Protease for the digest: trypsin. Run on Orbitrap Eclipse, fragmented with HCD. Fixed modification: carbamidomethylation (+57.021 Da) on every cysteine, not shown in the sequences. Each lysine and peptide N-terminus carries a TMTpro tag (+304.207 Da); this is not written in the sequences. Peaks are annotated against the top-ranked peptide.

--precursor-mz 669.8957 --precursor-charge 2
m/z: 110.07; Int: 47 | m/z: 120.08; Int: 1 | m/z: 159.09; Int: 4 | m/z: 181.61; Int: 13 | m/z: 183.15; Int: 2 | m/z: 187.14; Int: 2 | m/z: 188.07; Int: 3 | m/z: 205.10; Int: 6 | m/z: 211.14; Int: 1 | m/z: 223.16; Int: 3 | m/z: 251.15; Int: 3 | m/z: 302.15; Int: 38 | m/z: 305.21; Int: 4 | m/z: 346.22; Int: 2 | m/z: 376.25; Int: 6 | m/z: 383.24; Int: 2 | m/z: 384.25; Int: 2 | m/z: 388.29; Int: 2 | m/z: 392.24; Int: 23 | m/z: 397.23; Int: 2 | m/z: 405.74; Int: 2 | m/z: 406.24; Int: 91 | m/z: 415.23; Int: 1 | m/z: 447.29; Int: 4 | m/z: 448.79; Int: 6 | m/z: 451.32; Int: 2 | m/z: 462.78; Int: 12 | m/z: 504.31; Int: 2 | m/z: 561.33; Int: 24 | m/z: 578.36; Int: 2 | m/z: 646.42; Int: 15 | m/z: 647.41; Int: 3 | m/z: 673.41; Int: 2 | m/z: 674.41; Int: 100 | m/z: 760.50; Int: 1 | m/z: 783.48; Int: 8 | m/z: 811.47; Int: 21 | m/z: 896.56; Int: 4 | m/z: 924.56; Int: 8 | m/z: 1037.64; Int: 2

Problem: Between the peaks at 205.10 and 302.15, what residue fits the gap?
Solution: Gap of 97.05 observed, consistent with residue mass 97.05 for proline (P).

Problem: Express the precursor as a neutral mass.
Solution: Multiplying (m/z − 1.00728) by 2 gives a neutral mass of 1337.777 Da.

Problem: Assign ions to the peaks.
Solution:
| m/z | ion |
|---|---|
| 674.41 | b5 |
| 406.24 | b6++ |
| 110.07 | imm(H) |
| 302.15 | y2 |
| 561.33 | b4 |
| 811.47 | b6 |
| 646.42 | a5 |
| 462.78 | b7++ |
| 924.56 | b7 |
| 783.48 | a6 |
| 205.10 | y1 |
| 376.25 | b1 |
| 447.29 | b2 |
| 305.21 | intact tag |
| 159.09 | imm(W) |
| 896.56 | a7 |
| 223.16 | int. LH-CO |
| 251.15 | int. LH |
| 504.31 | b3 |
| 183.15 | int. LP-CO |
| 1037.64 | b8 |
| 397.23 | b6-H2O++ |
| 415.23 | y3 |
| 211.14 | int. LP |

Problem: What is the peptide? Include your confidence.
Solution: AAGGLHLLPW, probability 0.99

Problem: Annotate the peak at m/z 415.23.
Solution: Ion y3 is the peak at m/z 415.23: the last 3 residues (LPW), charge 1+.

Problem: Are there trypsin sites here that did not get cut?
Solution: Zero missed sites.

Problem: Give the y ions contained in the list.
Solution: y1, y2 and y3.

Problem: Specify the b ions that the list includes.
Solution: b1, b2, b3, b4, b5, b6, b7 and b8.